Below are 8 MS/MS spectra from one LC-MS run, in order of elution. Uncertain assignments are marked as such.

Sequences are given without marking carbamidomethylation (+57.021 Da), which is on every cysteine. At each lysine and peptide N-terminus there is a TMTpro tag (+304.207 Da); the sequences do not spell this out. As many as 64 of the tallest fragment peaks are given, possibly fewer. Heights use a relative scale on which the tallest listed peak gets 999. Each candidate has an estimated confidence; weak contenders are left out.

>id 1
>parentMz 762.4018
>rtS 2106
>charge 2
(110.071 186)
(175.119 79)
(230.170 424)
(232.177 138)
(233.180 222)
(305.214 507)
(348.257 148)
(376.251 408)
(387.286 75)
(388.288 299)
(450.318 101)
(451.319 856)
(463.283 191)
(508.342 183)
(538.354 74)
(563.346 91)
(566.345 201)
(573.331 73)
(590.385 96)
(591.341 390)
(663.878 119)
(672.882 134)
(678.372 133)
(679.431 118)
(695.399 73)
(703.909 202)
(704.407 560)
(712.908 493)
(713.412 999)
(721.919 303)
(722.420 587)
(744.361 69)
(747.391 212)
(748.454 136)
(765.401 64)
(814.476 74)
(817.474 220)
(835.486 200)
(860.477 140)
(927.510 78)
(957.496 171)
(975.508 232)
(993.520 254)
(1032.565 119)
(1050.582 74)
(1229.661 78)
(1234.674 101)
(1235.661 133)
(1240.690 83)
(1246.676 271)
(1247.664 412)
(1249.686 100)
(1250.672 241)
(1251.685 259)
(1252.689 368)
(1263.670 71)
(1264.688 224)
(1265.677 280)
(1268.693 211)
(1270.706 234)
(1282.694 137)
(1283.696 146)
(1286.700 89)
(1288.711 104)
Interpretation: ASQSS(ph)LDK
Reliability: 99%
Mods: phosphorylation on S5
Molecular formula: C49[13C]14H109N12[15N]4O24P
Cleavages seen: 7 of 7
Protein: C-Jun-amino-terminal kinase-interacting protein 4 (SPAG9, O60271)
Assignments: y1 +K 451.319 | y2 +D 566.345 | y3 +L 679.431 | b1 +A 376.251 | b2 +S 463.283 | b3 +Q 591.341 | b4 +S 678.372 | y4-H3PO4 748.454 | y5-H3PO4 835.486 | y7-H3PO4 1050.582 | b3-H2O 573.331 | b5-H3PO4 747.391 | b6-H3PO4 860.477 | b7-H3PO4 975.508 | a1 348.257 | a3 563.346 | p-H3PO4++ 713.412 | tag ion 305.214

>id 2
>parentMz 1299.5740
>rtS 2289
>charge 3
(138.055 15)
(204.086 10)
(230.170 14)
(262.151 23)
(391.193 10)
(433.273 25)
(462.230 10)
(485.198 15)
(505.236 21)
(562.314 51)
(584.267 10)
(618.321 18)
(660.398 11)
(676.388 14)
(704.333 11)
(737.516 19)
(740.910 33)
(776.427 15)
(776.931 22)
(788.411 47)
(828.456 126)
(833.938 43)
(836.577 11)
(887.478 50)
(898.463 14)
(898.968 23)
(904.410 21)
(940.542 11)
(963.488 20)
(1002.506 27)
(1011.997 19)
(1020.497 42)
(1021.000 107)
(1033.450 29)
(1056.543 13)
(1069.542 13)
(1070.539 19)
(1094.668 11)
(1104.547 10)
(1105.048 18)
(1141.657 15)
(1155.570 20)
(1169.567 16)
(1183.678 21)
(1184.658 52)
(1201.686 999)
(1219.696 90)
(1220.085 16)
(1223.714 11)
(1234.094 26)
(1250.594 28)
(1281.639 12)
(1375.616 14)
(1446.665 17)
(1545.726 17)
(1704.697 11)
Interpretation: QEPEVN(deam)GGSGDAVPSGNEVSENM(ox)EEEAENQAESR
Reliability: 90%
Mods: deamidation on N6 and oxidation on M23
Molecular formula: C148[13C]7H243N43[15N]2O70S
Cleavages seen: 14 of 33
Protein: Nuclear autoantigenic sperm protein (NASP, P49321)
Assignments: y2 +SR 262.151 | y3 +E 391.193 | y4 +A 462.230 | y6 +NQ 704.333 | y8 +AE 904.410 | y9 +E 1033.450 | b1 +Q 433.273 | b2 +E 562.314 | b4 +PE 788.411 | b5 +V 887.478 | b6 +N(deam) 1002.506 | b11 1375.616 | b12 +A 1446.665 | b13 +V 1545.726 | y15-CH4SO 1704.697

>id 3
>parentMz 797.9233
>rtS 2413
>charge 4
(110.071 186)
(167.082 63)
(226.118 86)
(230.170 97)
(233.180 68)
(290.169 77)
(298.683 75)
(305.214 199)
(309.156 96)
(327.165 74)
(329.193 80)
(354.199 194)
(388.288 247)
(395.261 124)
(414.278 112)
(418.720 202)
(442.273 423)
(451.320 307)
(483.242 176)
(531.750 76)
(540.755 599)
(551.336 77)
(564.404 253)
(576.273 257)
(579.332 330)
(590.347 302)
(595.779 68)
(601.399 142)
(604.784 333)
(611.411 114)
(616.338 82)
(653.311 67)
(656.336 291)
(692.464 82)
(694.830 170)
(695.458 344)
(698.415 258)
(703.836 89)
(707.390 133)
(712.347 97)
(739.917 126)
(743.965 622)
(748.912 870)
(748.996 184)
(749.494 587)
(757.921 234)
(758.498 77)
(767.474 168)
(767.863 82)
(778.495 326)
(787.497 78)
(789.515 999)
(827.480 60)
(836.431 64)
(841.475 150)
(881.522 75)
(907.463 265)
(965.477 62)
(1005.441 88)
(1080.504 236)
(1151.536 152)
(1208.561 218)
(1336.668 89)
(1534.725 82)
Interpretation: HHQEEDAGPTQPS(ph)PAKPQLK isolated at M+1
Reliability: 99%
Mods: phosphorylation on S13
Molecular formula: C118[13C]21H223N32[15N]6O44P
Cleavages seen: 17 of 19
Protein: INO80 complex subunit B (INO80B, Q9C086)
Assignments: y1 +K 451.320 | y2 +L 564.404 | y3 +Q 692.464 | y4 +P 789.515 | y4++ 395.261 | y5++ +K 611.411 | y7++ +PA 695.458 | y9++ +PS(ph) 827.480 | b1 +H 442.273 | b2 +H 579.332 | b2++ 290.169 | b3 +Q 707.390 | b3++ 354.199 | b4 +E 836.431 | b4++ 418.720 | b5 +E 965.477 | b5++ 483.242 | b6 +D 1080.504 | b6++ 540.755 | b7 +A 1151.536 | b7++ 576.273 | b8 +G 1208.561 | b8++ 604.784 | b9++ +P 653.311 | b10++ +T 703.836 | b11 +Q 1534.725 | b11++ 767.863 | y9-H3PO4++ 778.495 | b6-H2O++ 531.750 | b8-H2O++ 595.779 | b10-H2O++ 694.830 | a1 414.278 | a2 551.336 | QP internal 226.118 | PTQ-H2O internal 309.156 | PTQ internal 327.165 | PAK internal 601.399 | Imm-H 110.071 | tag ion 305.214

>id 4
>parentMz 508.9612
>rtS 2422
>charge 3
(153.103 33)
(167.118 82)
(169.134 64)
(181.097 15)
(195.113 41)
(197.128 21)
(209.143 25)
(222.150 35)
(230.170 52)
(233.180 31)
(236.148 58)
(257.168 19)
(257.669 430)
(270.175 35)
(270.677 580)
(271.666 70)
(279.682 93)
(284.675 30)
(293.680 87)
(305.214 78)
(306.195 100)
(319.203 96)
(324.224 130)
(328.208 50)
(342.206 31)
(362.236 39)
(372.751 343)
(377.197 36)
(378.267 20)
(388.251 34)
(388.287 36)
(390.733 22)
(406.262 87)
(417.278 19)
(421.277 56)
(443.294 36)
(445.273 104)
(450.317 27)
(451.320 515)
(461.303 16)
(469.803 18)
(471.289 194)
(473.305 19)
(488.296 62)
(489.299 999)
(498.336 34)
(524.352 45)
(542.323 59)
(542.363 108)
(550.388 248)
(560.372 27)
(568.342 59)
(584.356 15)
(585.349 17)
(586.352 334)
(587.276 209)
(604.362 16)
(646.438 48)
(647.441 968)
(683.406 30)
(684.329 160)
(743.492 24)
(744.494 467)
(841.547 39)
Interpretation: TT(ph)PPPPVK
Reliability: 98%
Mods: phosphorylation on T2
Molecular formula: C55[13C]14H116N11[15N]4O20P
Cleavages seen: 7 of 7
Protein: NCK-interacting protein with SH3 domain (NCKIPSD, Q9NZQ3)
Assignments: y1 +K 451.320 | y2 +V 550.388 | y3 +P 647.441 | y3++ 324.224 | y4 +P 744.494 | y4++ 372.751 | y5 +P 841.547 | y5++ 421.277 | y6++ +P 469.803 | b1 +T 406.262 | b2 +T(ph) 587.276 | b3 +P 684.329 | b2-H3PO4 489.299 | b3-H3PO4 586.352 | b4-H3PO4 683.406 | a1 378.267 | PP-CO internal 167.118 | PV-CO internal 169.134 | PP internal 195.113 | PV internal 197.128 | tag ion 305.214

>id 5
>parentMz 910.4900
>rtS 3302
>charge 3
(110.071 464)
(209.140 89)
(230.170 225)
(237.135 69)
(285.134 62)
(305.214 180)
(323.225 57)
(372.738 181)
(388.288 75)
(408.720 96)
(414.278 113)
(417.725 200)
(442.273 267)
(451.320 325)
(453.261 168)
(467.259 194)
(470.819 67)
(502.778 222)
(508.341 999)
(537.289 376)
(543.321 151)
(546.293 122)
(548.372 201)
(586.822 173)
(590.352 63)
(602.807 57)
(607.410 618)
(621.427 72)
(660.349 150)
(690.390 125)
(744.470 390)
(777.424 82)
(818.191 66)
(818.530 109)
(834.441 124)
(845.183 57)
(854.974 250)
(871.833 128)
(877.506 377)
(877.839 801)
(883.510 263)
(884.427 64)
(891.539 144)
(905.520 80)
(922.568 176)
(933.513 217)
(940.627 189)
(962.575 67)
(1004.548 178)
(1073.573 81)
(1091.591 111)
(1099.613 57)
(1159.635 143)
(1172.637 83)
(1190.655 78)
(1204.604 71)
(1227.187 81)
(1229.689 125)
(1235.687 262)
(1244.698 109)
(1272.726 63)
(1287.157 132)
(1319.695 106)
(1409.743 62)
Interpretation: HTFSGVASVESSSGEAFHVGK isolated at M+1
Reliability: 90%
Mods: only the fixed ones
Molecular formula: C108[13C]14H188N28[15N]4O38
Cleavages seen: 16 of 20
Protein: Alpha-2-HS-glycoprotein (AHSG, P12763)
Assignments: y1 +K 451.320 | y2 +G 508.341 | y3 +V 607.410 | y4 +H 744.470 | y4++ 372.738 | y5 +F 891.539 | y6 +A 962.575 | y11 1409.743 | b1 +H 442.273 | b2 +T 543.321 | b3 +F 690.390 | b4 +S 777.424 | b5 +G 834.441 | b5++ 417.725 | b6 +V 933.513 | b6++ 467.259 | b7 +A 1004.548 | b7++ 502.778 | b8 +S 1091.591 | b8++ 546.293 | b9 +V 1190.655 | b10 +E 1319.695 | b10++ 660.349 | b5-H2O++ 408.720 | b8-H2O 1073.573 | b8-H2O++ 537.289 | b9-H2O 1172.637 | b9-H2O++ 586.822 | a1 414.278 | a6 905.520 | HV-CO internal 209.140 | HV internal 237.135 | FH internal 285.134 | Imm-H 110.071 | tag ion 305.214

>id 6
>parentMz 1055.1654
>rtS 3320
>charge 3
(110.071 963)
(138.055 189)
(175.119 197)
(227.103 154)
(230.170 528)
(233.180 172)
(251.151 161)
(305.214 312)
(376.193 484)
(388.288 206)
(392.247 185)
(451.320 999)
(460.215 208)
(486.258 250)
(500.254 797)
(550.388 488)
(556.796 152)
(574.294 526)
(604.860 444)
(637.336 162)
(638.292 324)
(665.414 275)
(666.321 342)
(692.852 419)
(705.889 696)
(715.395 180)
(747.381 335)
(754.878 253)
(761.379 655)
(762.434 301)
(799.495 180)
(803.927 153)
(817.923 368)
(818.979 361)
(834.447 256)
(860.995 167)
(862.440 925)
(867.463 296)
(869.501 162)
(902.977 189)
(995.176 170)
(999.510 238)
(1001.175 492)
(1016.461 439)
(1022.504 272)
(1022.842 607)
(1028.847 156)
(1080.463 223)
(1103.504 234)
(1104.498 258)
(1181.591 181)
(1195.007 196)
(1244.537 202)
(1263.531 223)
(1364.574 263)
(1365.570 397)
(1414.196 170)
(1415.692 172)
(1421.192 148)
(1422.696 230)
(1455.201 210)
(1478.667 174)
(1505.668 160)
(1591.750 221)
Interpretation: SLSKS(ph)DSDLLTCSPTEDATM(ox)GSR isolated at M+1
Reliability: 45%
Alternatives: SLS(ph)KSDSDLLTCSPTEDATM(ox)GSR isolated at M+1 [40%]
The site of the modification is ambiguous.
Protein: Ankyrin repeat and SAM domain-containing protein 1A (ANKS1A, Q92625)
Assignments (first sequence): y1 +R 175.119 | y6 638.292 | y10 1080.463 | b1 +S 392.247 | b8++ 754.878 | y6-CH4SO 574.294 | y10-CH4SO 1016.461 | y11-CH4SO 1103.504 | y12-CH4SO 1263.531 | y13-CH4SO 1364.574 | b6-H3PO4++ 604.860 | b8-H3PO4++ 705.889 | b9-H3PO4++ 762.434 | b10-H3PO4++ 818.979 | b11-H3PO4++ 869.501 | tag ion 305.214 | y11-CH4SO M+1 1104.498 | y13-CH4SO M+1 1365.570

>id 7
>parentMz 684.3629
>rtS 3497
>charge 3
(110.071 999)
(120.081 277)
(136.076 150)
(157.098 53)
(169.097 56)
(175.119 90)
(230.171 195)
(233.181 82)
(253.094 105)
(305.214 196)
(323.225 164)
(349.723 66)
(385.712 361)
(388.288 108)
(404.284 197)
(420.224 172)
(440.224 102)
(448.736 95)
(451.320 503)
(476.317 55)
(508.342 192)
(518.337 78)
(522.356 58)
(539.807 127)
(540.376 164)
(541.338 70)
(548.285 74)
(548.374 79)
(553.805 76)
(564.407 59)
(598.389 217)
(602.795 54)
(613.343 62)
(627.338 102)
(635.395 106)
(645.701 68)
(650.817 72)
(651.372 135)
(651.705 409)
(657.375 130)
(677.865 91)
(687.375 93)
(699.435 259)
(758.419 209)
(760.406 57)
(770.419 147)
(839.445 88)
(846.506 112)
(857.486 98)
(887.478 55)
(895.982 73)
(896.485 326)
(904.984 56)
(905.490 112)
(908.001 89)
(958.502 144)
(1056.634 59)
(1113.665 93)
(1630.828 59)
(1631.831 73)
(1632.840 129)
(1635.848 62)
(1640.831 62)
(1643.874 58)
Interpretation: GRHDS(ph)GPLFTFK isolated at M+1
Reliability: 99%
Mods: phosphorylation on S5
Molecular formula: C78[13C]14H143N20[15N]4O26P
Cleavages seen: 8 of 11
Protein: Alpha-1B adrenergic receptor (ADRA1B, P35368)
Assignments: y1 +K 451.320 | y2 +F 598.389 | y3 +T 699.435 | y4 +F 846.506 | y6 +PL 1056.634 | y7 +G 1113.665 | b2 +GR 518.337 | b4 +HD 770.419 | b4++ 385.712 | b8++ 602.795 | b5-H3PO4 839.445 | b5-H3PO4++ 420.224 | b6-H3PO4++ 448.736 | b8-H3PO4++ 553.805 | b9-H3PO4++ 627.338 | b10-H3PO4++ 677.865 | p-H3PO4+++ 651.372 | HD internal 253.094 | Imm-H 110.071 | Imm-F 120.081 | tag ion 305.214 | p-H3PO4+++ M+1 651.705

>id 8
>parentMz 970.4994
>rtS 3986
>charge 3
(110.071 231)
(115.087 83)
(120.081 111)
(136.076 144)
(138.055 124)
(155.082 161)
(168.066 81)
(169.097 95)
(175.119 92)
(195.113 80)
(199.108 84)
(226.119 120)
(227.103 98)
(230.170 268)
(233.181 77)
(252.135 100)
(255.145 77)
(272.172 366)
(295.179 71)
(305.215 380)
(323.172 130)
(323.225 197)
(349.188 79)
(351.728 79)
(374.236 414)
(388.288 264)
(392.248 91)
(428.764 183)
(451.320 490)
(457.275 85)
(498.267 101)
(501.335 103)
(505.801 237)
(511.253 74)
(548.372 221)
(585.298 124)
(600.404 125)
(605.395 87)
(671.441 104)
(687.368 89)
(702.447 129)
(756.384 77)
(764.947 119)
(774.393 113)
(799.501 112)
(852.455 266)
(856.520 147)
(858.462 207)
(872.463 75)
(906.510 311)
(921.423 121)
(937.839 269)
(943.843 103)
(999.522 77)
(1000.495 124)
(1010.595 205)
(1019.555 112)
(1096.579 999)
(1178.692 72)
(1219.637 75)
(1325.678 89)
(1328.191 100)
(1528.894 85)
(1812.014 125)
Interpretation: S(ph)PSESPEPWKPFPAVSPEPR
Reliability: 45%
Alternatives: SPSES(ph)PEPWKPFPAVSPEPR [40%]; SPS(ph)ESPEPWKPFPAVSPEPR [15%]
The site of the modification is ambiguous.
Protein: Chromosome alignment-maintaining phosphoprotein 1 (CHAMP1, Q96JM3)
Assignments (first sequence): y1 +R 175.119 | y2 +P 272.172 | y4 +PE 498.267 | y5 +S 585.298 | y8 +PAV 852.455 | y9 +F 999.522 | y10 +P 1096.579 | y11 +K 1528.894 | y11++ 764.947 | y13 +PW 1812.014 | y13++ 906.510 | y15++ +PE 1019.555 | y19++ 1219.637 | y2-NH3 255.145 | b4-H3PO4 687.368 | b5-H3PO4 774.393 | b7-H3PO4 1000.495 | b10-H3PO4++ 858.462 | p-H3PO4+++ 937.839 | Imm-F 120.081 | tag ion 305.215

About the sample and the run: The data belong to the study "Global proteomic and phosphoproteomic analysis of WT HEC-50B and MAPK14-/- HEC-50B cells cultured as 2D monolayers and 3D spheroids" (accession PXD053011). organism=Homo sapiens. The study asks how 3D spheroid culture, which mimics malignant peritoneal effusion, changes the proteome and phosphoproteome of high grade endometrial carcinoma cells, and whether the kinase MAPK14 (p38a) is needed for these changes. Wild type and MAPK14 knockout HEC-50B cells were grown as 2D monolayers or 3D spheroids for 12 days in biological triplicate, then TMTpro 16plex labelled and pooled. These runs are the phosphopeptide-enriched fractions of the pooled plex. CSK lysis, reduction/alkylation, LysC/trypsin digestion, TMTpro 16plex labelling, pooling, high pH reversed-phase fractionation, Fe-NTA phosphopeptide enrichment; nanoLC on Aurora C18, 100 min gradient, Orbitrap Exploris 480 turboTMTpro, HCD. Recorded for this sample: strain: HEC-50B; material: cells; time: 12 days culture; extract: phosphopeptides (Fe-NTA enrichment); mixed conditions: wild type and MAPK14 knockout, 2D monolayer and 3D spheroid; fraction: 1. The digesting enzyme was trypsin. Tandem mass spectra were obtained on Orbitrap Exploris 480 by means of HCD fragmentation.